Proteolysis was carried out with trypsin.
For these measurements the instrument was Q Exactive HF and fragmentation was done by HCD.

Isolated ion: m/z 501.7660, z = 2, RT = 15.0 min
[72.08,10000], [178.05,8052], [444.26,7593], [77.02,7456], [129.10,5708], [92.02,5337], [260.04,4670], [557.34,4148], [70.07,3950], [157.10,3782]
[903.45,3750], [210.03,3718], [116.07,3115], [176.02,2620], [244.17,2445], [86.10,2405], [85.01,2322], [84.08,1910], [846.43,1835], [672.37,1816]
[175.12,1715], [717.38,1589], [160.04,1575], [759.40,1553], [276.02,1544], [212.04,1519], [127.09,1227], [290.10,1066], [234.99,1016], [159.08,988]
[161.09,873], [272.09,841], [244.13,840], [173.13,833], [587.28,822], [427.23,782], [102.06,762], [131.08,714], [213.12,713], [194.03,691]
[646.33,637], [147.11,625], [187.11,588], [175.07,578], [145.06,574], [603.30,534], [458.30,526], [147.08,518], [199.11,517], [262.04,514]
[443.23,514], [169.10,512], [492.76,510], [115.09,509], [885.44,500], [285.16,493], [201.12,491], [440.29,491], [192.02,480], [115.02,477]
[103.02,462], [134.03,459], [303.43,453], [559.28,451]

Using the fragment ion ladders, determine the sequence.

Precursor m/z 501.7660, charge 2+, neutral mass 1001.517 Da.

From a start of water plus a proton (19.018), the y ions read from the C-terminal end:
y1 175.12: +156.10 = R
y(n) 444.26: +269.14 = a gap that this step does not resolve
y(n) 557.34: +113.08 = L/I
y(n) 672.37: +115.03 = D
y(n) 759.40: +87.03 = S
y(n) 846.43: +87.03 = S
y(n) 903.45: +57.02 = G
From the last y ion to the intact peptide (MH+): 99.07 = V

Stepping through the b ions from the N-terminus, beginning from a proton (1.007):
b(n) 157.10: +156.09 = possibly R, or G + V (order not shown)
b(n) 244.13: +87.03 = S

Combined: VGSSDL{269.14}R. These steps give only the mass of each gap. Read L as L or I.

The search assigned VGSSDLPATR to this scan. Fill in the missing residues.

Gap 269.14 -> PAT (269.138)
Total: 1001.514 Da calculated, 1001.517 Da from the precursor.

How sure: 0.99
Ion assignments: y1 +R = 175.12; y4 +PAT = 444.26; y5 +L = 557.34; y6 +D = 672.37; y7 +S = 759.40; y8 +S = 846.43; y9 +G = 903.45; b2 +VG = 157.10; b3 +S = 244.13; y4-17 = 427.23; y9-18 = 885.44; y9-18^2 = 443.23; a2 = 129.10; p-18^2 = 492.76; internal-GS = 145.06; internal-SS-28 = 147.08; internal-PA = 169.10; internal-SS = 175.07; internal-SSD-18 = 272.09; internal-SSD = 290.10; immonium P = 70.07; immonium V = 72.08; immonium L/I = 86.10